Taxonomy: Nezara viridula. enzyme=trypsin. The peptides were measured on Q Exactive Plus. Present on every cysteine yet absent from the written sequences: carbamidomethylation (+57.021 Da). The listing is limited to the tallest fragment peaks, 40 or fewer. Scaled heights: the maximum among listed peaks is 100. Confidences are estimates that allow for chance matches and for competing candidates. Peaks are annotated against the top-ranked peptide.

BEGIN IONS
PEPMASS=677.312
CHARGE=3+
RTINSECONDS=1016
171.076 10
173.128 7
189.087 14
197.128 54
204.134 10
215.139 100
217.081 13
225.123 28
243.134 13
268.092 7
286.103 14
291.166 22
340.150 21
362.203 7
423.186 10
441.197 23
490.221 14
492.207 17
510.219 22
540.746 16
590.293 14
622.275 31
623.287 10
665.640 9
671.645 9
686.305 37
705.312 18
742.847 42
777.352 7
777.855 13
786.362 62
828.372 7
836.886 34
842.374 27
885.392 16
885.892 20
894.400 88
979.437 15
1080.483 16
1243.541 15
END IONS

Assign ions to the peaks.
y2+ +GK = 204.134, y3+ +S = 291.166, y4+ +A = 362.203, y6+ +NN = 590.293, y7+ +D = 705.312, y8+ +H = 842.374, y9+ +H = 979.437, y9++ = 490.221, y10+ +T = 1080.483, y10++ = 540.746, y11+ +Y = 1243.541, y11++ = 622.275, y12++ +Q = 686.305, y13++ +I = 742.847, y14++ +S = 786.362, y15++ +T = 836.886, y16++ +D = 894.400, b2+ +EI = 243.134, y14-H2O++ = 777.352, y15-NH3++ = 828.372, y16-H2O++ = 885.392, y16-NH3++ = 885.892, b2-H2O+ = 225.123, b3-H2O+ = 340.150, b4-H2O+ = 441.197, a2+ = 215.139, internal-TS-H2O = 171.076, internal-TS = 189.087, internal-DT = 217.081, y14-H2O++ isotope = 777.855

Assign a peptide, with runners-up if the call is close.
- EIDTSIQYTHHDNNASGK (near certain, 99%)

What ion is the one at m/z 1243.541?
The m/z 1243.541 peak is y11+, meaning the last 11 residues (YTHHDNNASGK), charge 1+.

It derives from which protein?
RRM domain-containing protein (NEZAVI_LOCUS15347, A0A9P0HTZ9), residues 38 to 55.